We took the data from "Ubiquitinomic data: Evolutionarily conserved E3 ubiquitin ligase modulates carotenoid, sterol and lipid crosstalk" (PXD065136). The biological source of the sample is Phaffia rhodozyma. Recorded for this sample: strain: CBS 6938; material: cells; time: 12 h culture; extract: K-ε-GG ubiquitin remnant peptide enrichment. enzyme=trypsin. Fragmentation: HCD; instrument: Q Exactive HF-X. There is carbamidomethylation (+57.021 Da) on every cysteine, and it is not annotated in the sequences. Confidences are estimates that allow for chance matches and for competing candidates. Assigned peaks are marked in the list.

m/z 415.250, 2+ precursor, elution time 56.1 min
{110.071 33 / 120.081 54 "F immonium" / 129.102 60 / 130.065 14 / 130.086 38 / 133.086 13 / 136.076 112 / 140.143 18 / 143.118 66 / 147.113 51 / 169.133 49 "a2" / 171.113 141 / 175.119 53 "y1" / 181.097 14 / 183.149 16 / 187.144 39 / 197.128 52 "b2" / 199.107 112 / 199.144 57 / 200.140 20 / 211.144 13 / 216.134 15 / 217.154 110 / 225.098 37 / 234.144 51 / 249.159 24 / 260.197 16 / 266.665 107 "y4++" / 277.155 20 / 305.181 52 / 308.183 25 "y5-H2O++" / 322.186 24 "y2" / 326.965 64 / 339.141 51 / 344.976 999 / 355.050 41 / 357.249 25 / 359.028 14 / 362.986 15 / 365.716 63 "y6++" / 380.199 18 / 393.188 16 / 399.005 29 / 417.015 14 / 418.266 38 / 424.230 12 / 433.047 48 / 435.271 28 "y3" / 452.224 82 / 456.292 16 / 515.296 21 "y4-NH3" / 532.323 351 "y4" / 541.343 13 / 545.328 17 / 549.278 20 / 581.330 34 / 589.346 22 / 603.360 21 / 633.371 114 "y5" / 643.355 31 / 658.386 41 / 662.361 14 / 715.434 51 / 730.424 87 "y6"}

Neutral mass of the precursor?
828.485 Da, where the mass equals 2 times (m/z − 1.00728).

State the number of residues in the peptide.
Length: 7 residues.

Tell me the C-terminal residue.
Arginine, i.e. R.

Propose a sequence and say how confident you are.
VPTPLFR, firm

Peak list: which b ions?
b2.

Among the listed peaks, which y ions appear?
y1, y2, y3, y4, y5 and y6.